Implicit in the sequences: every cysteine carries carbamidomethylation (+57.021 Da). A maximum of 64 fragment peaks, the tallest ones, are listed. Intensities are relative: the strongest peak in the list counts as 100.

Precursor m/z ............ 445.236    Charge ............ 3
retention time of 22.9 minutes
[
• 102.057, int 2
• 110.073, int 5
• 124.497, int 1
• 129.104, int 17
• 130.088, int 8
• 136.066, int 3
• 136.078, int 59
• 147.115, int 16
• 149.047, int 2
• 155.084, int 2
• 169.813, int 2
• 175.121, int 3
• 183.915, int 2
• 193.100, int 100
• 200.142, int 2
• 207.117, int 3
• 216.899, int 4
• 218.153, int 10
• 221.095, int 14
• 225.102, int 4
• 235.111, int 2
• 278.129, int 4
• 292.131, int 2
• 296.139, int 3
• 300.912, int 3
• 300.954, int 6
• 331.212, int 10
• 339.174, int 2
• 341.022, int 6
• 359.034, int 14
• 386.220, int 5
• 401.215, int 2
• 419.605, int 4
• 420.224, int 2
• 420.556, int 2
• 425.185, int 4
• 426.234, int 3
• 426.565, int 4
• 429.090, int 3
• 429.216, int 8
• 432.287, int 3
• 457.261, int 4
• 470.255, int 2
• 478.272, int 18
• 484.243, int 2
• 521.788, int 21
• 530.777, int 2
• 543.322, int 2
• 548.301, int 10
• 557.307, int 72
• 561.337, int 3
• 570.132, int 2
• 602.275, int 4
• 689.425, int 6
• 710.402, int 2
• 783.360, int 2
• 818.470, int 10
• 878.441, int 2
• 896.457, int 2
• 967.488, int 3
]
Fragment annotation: immonium E = 102.057, immonium H = 110.073, y1-H2O = 129.104, y1-NH3 = 130.088, immonium Y = 136.078, y1 = 147.115, a2 = 193.100, y2-H2O = 200.142, YA-CO internal = 207.117, y2 = 218.153, b2 = 221.095, SH internal = 225.102, YA internal = 235.111, ASH-H2O internal = 278.129, b3 = 292.131, ASH internal = 296.139, ASHE internal = 425.185, y4 = 432.287, y8^2 = 478.272, y9^2 = 521.788, y5-H2O = 543.322, y10-H2O^2 = 548.301, y10^2 = 557.307, y5 = 561.337, y6 = 689.425, y7 = 818.470
Matches:
1. GYASHEKETLAK, probability 99%
Modifications: none; Formula: C58H92N16O20; Explained intensity: 77%; Protein's organism: Carnobacterium divergens; Neutral mass: 1332.686 Da; Order not fixed by the main ion series: G1-Y2, T9-L10

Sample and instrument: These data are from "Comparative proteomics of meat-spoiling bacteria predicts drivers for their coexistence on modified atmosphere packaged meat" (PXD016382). Sample details: material: bacterial cells; medium: meat simulation medium; time: exponential growth phase. The proteins were cleaved with trypsin. MS/MS on Q Exactive HF-X, fragmentation by HCD.